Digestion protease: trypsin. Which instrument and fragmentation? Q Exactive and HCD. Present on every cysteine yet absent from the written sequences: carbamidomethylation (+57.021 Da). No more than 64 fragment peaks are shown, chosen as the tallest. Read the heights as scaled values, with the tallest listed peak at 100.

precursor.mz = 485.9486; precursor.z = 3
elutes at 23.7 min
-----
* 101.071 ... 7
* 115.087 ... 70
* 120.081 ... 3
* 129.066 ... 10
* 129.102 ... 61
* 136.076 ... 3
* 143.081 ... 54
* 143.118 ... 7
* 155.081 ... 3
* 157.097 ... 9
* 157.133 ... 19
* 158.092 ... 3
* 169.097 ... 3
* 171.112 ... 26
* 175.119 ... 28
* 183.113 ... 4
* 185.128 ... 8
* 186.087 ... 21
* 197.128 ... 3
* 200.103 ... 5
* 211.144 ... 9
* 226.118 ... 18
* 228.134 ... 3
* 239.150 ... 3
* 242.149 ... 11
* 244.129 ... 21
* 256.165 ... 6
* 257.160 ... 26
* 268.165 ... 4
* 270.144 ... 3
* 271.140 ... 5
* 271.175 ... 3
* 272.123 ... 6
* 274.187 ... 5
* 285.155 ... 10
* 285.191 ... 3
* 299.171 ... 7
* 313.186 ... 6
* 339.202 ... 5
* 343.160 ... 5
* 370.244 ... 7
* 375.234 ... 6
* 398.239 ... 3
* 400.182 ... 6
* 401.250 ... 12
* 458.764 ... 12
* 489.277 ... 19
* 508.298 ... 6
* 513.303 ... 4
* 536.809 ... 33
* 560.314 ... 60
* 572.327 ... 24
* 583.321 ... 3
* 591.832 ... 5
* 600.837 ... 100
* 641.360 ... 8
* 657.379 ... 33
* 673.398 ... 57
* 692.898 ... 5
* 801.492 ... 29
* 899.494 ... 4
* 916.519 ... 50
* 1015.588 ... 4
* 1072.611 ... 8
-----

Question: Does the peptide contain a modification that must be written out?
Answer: No modifications to list.

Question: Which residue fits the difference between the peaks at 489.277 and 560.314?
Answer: The separation is 71.037, consistent with alanine (A) at residue mass 71.037.

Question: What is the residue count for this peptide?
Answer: Residues: 15.

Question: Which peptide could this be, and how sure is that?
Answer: AALGAGVDKLANTVR, secure, 99%

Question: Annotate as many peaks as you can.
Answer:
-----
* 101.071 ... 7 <int(GA-CO)>
* 115.087 ... 70 <a2>
* 120.081 ... 3 <none>
* 129.066 ... 10 <int(GA)>
* 129.102 ... 61 <int(GV-CO)>
* 136.076 ... 3 <none>
* 143.081 ... 54 <b2>
* 143.118 ... 7 <int(LG-CO)>
* 155.081 ... 3 <none>
* 157.097 ... 9 <int(GV)>
* 157.133 ... 19 <int(AL-CO)>
* 158.092 ... 3 <y1-NH3>
* 169.097 ... 3 <none>
* 171.112 ... 26 <int(LG)>
* 175.119 ... 28 <y1>
* 183.113 ... 4 <none>
* 185.128 ... 8 <int(AL)>
* 186.087 ... 21 <int(AN)>
* 197.128 ... 3 <none>
* 200.103 ... 5 <none>
* 211.144 ... 9 <none>
* 226.118 ... 18 <none>
* 228.134 ... 3 <int(AGV)>
* 239.150 ... 3 <none>
* 242.149 ... 11 <int(ALG)>
* 244.129 ... 21 <int(DK)>
* 256.165 ... 6 <b3>
* 257.160 ... 26 <y2-NH3>
* 268.165 ... 4 <none>
* 270.144 ... 3 <none>
* 271.140 ... 5 <none>
* 271.175 ... 3 <none>
* 272.123 ... 6 <int(GVD)>
* 274.187 ... 5 <y2>
* 285.155 ... 10 <int(GAGV)>
* 285.191 ... 3 <a4>
* 299.171 ... 7 <int(LAN)>
* 313.186 ... 6 <b4>
* 339.202 ... 5 <none>
* 343.160 ... 5 <int(AGVD)>
* 370.244 ... 7 <none>
* 375.234 ... 6 <y3>
* 398.239 ... 3 <none>
* 400.182 ... 6 <none>
* 401.250 ... 12 <y7++>
* 458.764 ... 12 <y8++>
* 489.277 ... 19 <y4>
* 508.298 ... 6 <y9++>
* 513.303 ... 4 <none>
* 536.809 ... 33 <y10++>
* 560.314 ... 60 <y5>
* 572.327 ... 24 <y11++>
* 583.321 ... 3 <none>
* 591.832 ... 5 <b13++>
* 600.837 ... 100 <y12++>
* 641.360 ... 8 <b14++>
* 657.379 ... 33 <y13++>
* 673.398 ... 57 <y6>
* 692.898 ... 5 <y14++>
* 801.492 ... 29 <y7>
* 899.494 ... 4 <y8-NH3>
* 916.519 ... 50 <y8>
* 1015.588 ... 4 <y9>
* 1072.611 ... 8 <y10>
-----

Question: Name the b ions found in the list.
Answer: b2, b3, b4, b13 and b14.

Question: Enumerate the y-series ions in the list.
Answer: y1, y2, y3, y4, y5, y6, y7, y8, y9, y10, y11, y12, y13 and y14.

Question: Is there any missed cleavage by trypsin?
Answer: 1 (after K9).

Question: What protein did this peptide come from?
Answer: Chaperonin GroEL (groL, A0AAQ2Z755), residues 13 to 27 (not unique: other genes encoding it, 1).